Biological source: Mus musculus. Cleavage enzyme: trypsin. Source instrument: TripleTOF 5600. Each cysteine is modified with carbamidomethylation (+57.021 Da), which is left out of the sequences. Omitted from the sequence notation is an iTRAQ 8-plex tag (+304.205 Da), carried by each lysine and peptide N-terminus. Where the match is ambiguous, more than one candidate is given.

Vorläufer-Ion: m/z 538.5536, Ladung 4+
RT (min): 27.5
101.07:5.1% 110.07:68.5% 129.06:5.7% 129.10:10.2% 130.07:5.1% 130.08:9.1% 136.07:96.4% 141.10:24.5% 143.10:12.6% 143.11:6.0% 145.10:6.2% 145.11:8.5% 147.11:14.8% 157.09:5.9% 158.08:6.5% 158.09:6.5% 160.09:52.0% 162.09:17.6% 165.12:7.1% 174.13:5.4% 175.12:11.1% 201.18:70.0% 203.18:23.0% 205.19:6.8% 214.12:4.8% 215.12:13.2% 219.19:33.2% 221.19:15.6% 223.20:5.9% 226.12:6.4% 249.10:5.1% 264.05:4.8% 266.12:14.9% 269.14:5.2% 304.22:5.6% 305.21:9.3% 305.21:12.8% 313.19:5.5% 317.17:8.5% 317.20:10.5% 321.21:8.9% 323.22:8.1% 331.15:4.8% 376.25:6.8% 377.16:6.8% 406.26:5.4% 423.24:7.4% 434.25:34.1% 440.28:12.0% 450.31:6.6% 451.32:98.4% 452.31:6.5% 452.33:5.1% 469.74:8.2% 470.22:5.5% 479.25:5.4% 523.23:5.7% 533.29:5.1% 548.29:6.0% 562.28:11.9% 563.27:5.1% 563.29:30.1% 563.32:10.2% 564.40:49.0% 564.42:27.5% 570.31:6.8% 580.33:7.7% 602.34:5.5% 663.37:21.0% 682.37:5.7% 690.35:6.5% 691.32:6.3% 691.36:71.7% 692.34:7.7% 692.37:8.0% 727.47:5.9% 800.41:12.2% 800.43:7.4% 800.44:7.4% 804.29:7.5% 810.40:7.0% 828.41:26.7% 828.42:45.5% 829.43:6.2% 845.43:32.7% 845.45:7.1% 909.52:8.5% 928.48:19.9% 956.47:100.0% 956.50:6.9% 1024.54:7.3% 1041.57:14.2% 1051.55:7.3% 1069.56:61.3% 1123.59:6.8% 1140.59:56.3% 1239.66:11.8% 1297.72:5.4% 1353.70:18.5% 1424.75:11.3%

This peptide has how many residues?
13 amino acid residues.

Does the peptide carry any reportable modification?
No.

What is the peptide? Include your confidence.
- EEQHQLAVNAYLK (prob. 99%)

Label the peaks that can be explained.
y1 +K 451.32
y2 +L 564.40
y3 +Y 727.47
b1 +E 434.25
b2 +E 563.29
b3 +Q 691.36
b4 +H 828.42
b5 +Q 956.47
b6 +L 1069.56
b7 +A 1140.59
b8 +V 1239.66
b9 +N 1353.70
b10 +A 1424.75
b4-H2O 810.40
b5-H2O(2+) 469.74
b5-NH3(2+) 470.22
b6-H2O 1051.55
b7-NH3(2+) 562.28
a1 406.26
a3 663.37
a4 800.41
a5 928.48
a6 1041.57
QH internal 266.12
QLA internal 313.19
imm H 110.07
imm Y 136.07